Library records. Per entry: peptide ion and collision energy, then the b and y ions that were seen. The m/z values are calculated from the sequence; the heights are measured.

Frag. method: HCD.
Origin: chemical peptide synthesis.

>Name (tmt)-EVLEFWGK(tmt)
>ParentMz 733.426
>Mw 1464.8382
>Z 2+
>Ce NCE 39
        mz  INTENSITY        Ion
   359.213        100         b1
   376.276         30         y1
   433.297         70         y2
   458.281         73         b2
   571.365         50         b3
   619.377         59         y3
   700.408         82         b4
   766.445         52         y4
   847.476         46         b5
   895.488         30         y5
  1008.572         27         y6
  1033.556         13         b6
  1090.577          6         b7
  1107.640         17         y7
END

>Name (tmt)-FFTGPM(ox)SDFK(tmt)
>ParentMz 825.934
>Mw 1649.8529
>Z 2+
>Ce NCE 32
        mz  INTENSITY        Ion
   376.276         25         y1
   377.239         57         b1
   485.249          3       y6^2
   513.760          2       y7^2
   523.344        100         y2
   524.307         38         b2
   564.284          1       y8^2
   625.355         38         b3
   638.371         15         y3
   682.376         29         b4
   725.403         14         y4
   779.429          3         b5
   872.439          1         y5
   926.464          2         b6
   969.491          8         y6
  1013.496          1         b7
  1026.513         13         y7
  1127.560         11         y8
  1128.523         20         b8
  1274.629          9         y9
  1275.592          8         b9
END

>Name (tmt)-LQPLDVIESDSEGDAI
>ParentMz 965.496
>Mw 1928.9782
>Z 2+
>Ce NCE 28
        mz  INTENSITY        Ion
   132.102          3         y1
   203.139         12         y2
   343.254         10         b1
   471.313         52         b2
   681.450         22         b4
   796.477         60         b5
   895.545        100         b6
  1008.629        100         b7
  1137.672         80         b8
  1224.704         17         b9
  1339.731         39        b10
  1426.763         11        b11
  1555.805         11        b12
END

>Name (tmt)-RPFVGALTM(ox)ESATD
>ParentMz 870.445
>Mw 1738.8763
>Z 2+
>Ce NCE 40
        mz  INTENSITY        Ion
   134.045          7         y1
   235.092         49         y2
   386.271         47         b1
   485.805         59       b7^2
   536.329        100       b8^2
   609.847         20       b9^2
   630.393          6         b3
   674.368         19      b10^2
   717.884          8      b11^2
   729.461          7         b4
   786.482         10         b5
   857.519         35         b6
   970.604         32         b7
  1071.651         21         b8
END

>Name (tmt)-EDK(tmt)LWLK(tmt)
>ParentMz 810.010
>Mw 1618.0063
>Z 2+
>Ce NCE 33
        mz  INTENSITY        Ion
   359.213         10         b1
   376.276         45         y1
   472.794          4       b4^2
   474.240         36         b2
   489.360         23         y2
   565.834         14       b5^2
   573.394        100       y5^2
   622.376         13       b6^2
   630.908         20       y6^2
   675.439         27         y3
   788.523         14         y4
   831.498         14         b3
   944.582         21         b4
  1130.661         16         b5
  1145.781         16         y5
  1243.745         17         b6
  1260.808          5         y6
END

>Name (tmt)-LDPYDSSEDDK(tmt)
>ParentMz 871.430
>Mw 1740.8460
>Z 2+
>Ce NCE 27
        mz  INTENSITY        Ion
   343.254         14         b1
   376.276         33         y1
   458.281        100         b2
   491.303         19         y2
   606.330          5         y3
   642.793          1       y9^2
   700.307          2      y10^2
   718.397          2         b4
   735.372          2         y4
   822.404          3         y5
   833.424         31         b5
   909.436         27         y6
   920.456          1         b6
  1024.463          3         y7
  1136.531          2         b8
  1251.558          7         b9
  1284.579         37         y9
  1366.585          8        b10
  1399.606          4        y10
END

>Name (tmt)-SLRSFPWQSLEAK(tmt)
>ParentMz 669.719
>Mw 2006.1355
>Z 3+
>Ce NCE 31
        mz  INTENSITY        Ion
   293.697          6       b3^2
   317.202          5         b1
   337.213         12       b4^2
   376.276         48         y1
   410.748          9       b5^2
   447.313         74         y2
   452.769          4       y6^2
   459.274         14       b6^2
   552.314         18       b7^2
   576.355         82         y3
   594.335         11       y8^2
   616.343        100       b8^2
   659.859         43       b9^2
   689.440         36         y4
   716.401         46      b10^2
   776.472         77         y5
   780.922         68      b11^2
   816.441         22      b12^2
   820.488          7         b5
   845.978          8      y12^2
   904.530         23         y6
  1103.620         14         b7
  1187.662         10         y8
  1231.678          7         b8
  1334.731          8         y9
  1631.874          5        b12
END

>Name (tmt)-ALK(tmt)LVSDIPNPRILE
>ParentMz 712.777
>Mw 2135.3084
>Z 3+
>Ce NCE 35
        mz  INTENSITY        Ion
   261.145          2         y2
   301.207          7         b1
   386.278         12       b3^2
   414.291          3         b2
   419.743          2       y7^2
   442.820         22       b4^2
   492.355         25       b5^2
   535.871          6       b6^2
   593.384        100       b7^2
   627.382          8         y5
   649.926         28       b8^2
   698.452          3       b9^2
   741.425          2         y6
   755.474         14      b10^2
   838.478         23         y7
   862.019          3      y13^2
   918.561          3      y14^2
   951.562         25         y8
  1066.589          2         y9
  1153.621          8        y10
  1185.761          2         b7
  1252.690          4        y11
  1298.845          1         b8
  1365.774          1        y12
END

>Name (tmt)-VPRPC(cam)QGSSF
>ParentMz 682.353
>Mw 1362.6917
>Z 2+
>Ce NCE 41
        mz  INTENSITY        Ion
   166.086         36         y1
   253.118         23         y2
   329.239        100         b1
   420.242          6       b5^2
   484.271          3       b6^2
   512.782          8       b7^2
   525.230          6         y5
   556.298          5       b8^2
   599.814          7       b9^2
   679.445          3         b4
   685.261          3         y6
   782.314         31         y7
   839.476          4         b5
   938.415          4         y8
  1035.468         72         y9
END

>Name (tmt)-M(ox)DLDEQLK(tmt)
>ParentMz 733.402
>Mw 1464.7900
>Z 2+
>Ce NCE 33
        mz  INTENSITY        Ion
   376.276         72         y1
   377.206         13         b1
   489.360         35         y2
   492.233         24         b2
   605.317          7         b3
   617.418         38         y3
   720.344         26         b4
   746.461        100         y4
   849.386         14         b5
   861.488         30         y5
   974.572         65         y6
   977.445         11         b6
  1089.599         44         y7
  1090.529         13         b7
END

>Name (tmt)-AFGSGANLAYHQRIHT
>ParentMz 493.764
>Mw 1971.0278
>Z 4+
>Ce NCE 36
        mz  INTENSITY        Ion
   120.066          3         y1
   129.066          5       y2^2
   257.124         19         y2
   301.207         60         b1
   370.208          4         y3
   380.209          2       y9^3
   396.217         30       y6^2
   418.223          7      y10^3
   448.276         55         b2
   477.749         25       y7^2
   505.297         77         b3
   513.267         33       y8^2
   526.310         13         y4
   569.809         19       y9^2
   592.329         34         b4
   626.831         20      y10^2
   649.351        100         b5
   654.368         35         y5
   662.349          7      y11^2
   690.860          9      y12^2
   720.388         26         b6
   734.376          2      y13^2
   791.427         36         y6
   834.431         21         b7
   836.421          3      y15^2
   954.490         26         y7
  1025.528         21         y8
  1138.612          2         y9
END